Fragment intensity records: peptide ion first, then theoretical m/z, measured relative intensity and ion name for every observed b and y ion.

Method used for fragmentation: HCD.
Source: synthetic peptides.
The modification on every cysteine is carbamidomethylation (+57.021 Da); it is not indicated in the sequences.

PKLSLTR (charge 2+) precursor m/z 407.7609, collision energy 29
175.1190	6	y1
226.1550	21	b2
270.1812	4	b5^2
276.1666	2	y2
339.2391	9	b3
359.2345	16	y6^2
389.2507	4	y3
476.2827	38	y4
589.3668	100	y5
717.4617	32	y6

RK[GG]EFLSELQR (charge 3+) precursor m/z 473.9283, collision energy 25
175.1190	6	y1
208.6344	2	y3^2
264.6481	2	b3^2
303.1775	15	y2
316.6718	15	y5^2
338.1823	13	b4^2
373.2138	7	y6^2
394.7243	28	b5^2
399.2463	3	b2
416.2616	42	y3
438.2403	11	b6^2
446.7480	1	y7^2
502.7616	4	b7^2
528.2889	11	b3
545.3042	32	y4
559.3036	1	b8^2
632.3362	100	y5
675.3573	23	b4
745.4203	9	y6
788.4413	12	b5
875.4734	2	b6
892.4887	1	y7
1004.5160	2	b7

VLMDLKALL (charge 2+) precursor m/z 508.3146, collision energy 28
132.1019	12	y1
213.1598	70	b2
245.1860	3	y2
344.2002	2	b3
386.2253	2	b7^2
402.2384	8	y7^2
444.3181	10	y4
458.7804	6	y8^2
459.2272	3	b4
557.4021	16	y5
572.3112	2	b5
771.4433	12	b7
803.4695	100	y7
884.5274	10	b8
916.5536	17	y8

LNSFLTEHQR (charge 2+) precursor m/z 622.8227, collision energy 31
175.1190	17	y1
228.1343	40	b2
303.1775	16	y2
315.1663	23	b3
335.6670	3	y5^2
392.2090	12	y6^2
440.2365	32	y3
462.2347	3	b4
465.7432	10	y7^2
509.2592	35	y8^2
566.2807	28	y9^2
569.2791	33	y4
670.3267	100	y5
783.4108	91	y6
930.4792	44	y7
1017.5112	76	y8
1131.5542	13	y9

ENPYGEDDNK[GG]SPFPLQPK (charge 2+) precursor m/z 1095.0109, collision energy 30
147.1128	9	y1
244.0928	35	b2
244.1656	100	y2
341.1456	9	b3
372.2242	15	y3
485.3082	4	y4
504.2089	4	b4
561.2303	3	b5
582.3610	88	y5
690.2729	3	b6
729.4294	5	y6
826.4822	47	y7
843.4101	10	y14^2
913.5142	42	y8
920.3268	3	b8
924.9418	4	y15^2
973.4681	72	y16^2
1030.4896	3	y17^2
1155.6521	8	y9
1269.6949	10	y10
1276.5077	3	b10
1363.5397	3	b11
1384.7219	7	y11
1499.7489	11	y12
1628.7915	4	y13
1685.8130	13	y14
1848.8762	2	y15

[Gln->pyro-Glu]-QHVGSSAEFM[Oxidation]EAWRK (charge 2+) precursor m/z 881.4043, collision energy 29
249.0982	100	b2
303.2139	12	y2
348.1666	44	b3
405.1881	30	b4
489.2932	11	y3
492.2201	20	b5
560.3303	17	y4
579.2521	6	b6
635.7979	1	y10^2
650.2892	6	b7
679.3139	1	y11^2
689.3729	11	y5
707.8246	9	y12^2
757.3588	19	y13^2
779.3318	21	b8
808.3516	14	b14^2
836.4083	10	y6
926.4003	8	b9
983.4767	18	y7
1073.4357	4	b10
1112.5193	13	y8
1183.5564	18	y9
1202.4783	6	b11
1270.5885	18	y10
1273.5154	5	b12
1357.6205	10	y11
1414.6420	30	y12
1459.5947	2	b13
1513.7104	7	y13

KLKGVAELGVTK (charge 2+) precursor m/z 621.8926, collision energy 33
147.1128	32	y1
242.1863	30	b2
248.1605	66	y2
299.2078	4	b6^2
347.2289	6	y3
370.2813	10	b3
404.2504	20	y4
427.3027	4	b4
448.7818	2	b9^2
501.3031	62	y10^2
517.3344	24	y5
526.3712	10	b5
557.8452	10	y11^2
597.4083	4	b6
646.3770	14	y6
717.4141	36	y7
726.4509	14	b7
816.4825	10	y8
839.5349	12	b8
873.5040	100	y9
896.5564	26	b9
995.6248	32	b10
1001.5990	76	y10
1096.6725	10	b11
1114.6830	26	y11

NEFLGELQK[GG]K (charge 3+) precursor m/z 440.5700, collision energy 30
147.1128	22	y1
244.0928	54	b2
259.1583	5	y3^2
315.7003	11	y4^2
380.2216	29	y5^2
389.2507	52	y2
391.1612	40	b3
408.7323	24	y6^2
465.2744	27	y7^2
517.3093	39	y3
561.2667	9	b5
603.3299	6	y9^2
630.3933	52	y4
690.3093	9	b6
759.4359	42	y5
816.4574	100	y6
929.5414	13	y7